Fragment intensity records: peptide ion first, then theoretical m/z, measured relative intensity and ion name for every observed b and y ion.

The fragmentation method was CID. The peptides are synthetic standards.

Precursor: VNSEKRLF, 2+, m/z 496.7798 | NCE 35
(166.086,19) = y1
(214.119,19) = b2
(279.170,7) = y2
(279.648,2) = b5²⁺
(282.187,2) = y4²⁺
(301.151,5) = b3
(357.698,7) = b6²⁺
(390.224,58) = y6²⁺
(414.240,50) = b7²⁺
(430.193,14) = b4
(435.271,21) = y3
(447.246,100) = y7²⁺
(563.366,36) = y4
(692.409,16) = y5
(714.389,6) = b6
(779.441,62) = y6
(827.473,15) = b7
(893.484,4) = y7

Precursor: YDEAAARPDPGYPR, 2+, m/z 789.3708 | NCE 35
(572.257,1) = b11²⁺
(585.804,2) = y11²⁺
(589.309,100) = y5
(650.326,11) = y12²⁺
(777.353,1) = b7
(989.432,96) = b9

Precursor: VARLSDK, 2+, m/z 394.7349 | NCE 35
(147.113,17) = y1
(171.113,3) = b2
(262.140,12) = y2
(309.682,2) = y5²⁺
(321.682,1) = b6²⁺
(327.214,6) = b3
(345.201,7) = y6²⁺
(349.172,5) = y3
(440.298,4) = b4
(462.256,5) = y4
(527.330,18) = b5
(618.357,6) = y5
(642.357,100) = b6
(689.394,6) = y6

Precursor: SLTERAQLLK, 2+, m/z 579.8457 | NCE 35
(201.123,7) = b2
(260.197,20) = y2
(302.171,3) = b3
(329.680,3) = b6²⁺
(364.742,6) = y6²⁺
(373.281,14) = y3
(393.709,6) = b7²⁺
(429.264,4) = y7²⁺
(431.214,2) = b4
(450.251,13) = b8²⁺
(479.788,32) = y8²⁺
(501.340,5) = y4
(506.793,6) = b9²⁺
(536.330,8) = y9²⁺
(572.377,11) = y5
(587.315,10) = b5
(658.352,7) = b6
(728.478,19) = y6
(786.410,38) = b7
(857.520,7) = y7
(899.495,89) = b8
(958.568,22) = y8
(1012.579,100) = b9

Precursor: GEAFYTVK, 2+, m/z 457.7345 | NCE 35
(147.113,1) = y1
(187.071,37) = b2
(246.181,2) = y2
(258.108,13) = b3
(347.229,5) = y3
(364.703,4) = y6²⁺
(405.177,8) = b4
(429.224,2) = y7²⁺
(510.292,16) = y4
(568.240,3) = b5
(657.361,30) = y5
(669.288,2) = b6
(728.398,100) = y6
(768.356,3) = b7

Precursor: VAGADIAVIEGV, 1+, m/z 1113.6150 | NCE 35
(414.198,4) = b5
(516.303,1) = y5
(527.282,7) = b6
(587.340,6) = y6
(598.320,32) = b7
(697.388,73) = b8
(700.424,5) = y7
(810.472,78) = b9
(815.451,4) = y8
(939.515,100) = b10
(943.509,5) = y10
(996.536,87) = b11
(1014.547,9) = y11

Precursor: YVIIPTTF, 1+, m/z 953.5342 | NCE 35
(376.223,9) = b3
(465.234,100) = y4
(489.307,9) = b4
(578.318,13) = y5
(687.408,2) = b6
(691.403,5) = y6
(788.455,18) = b7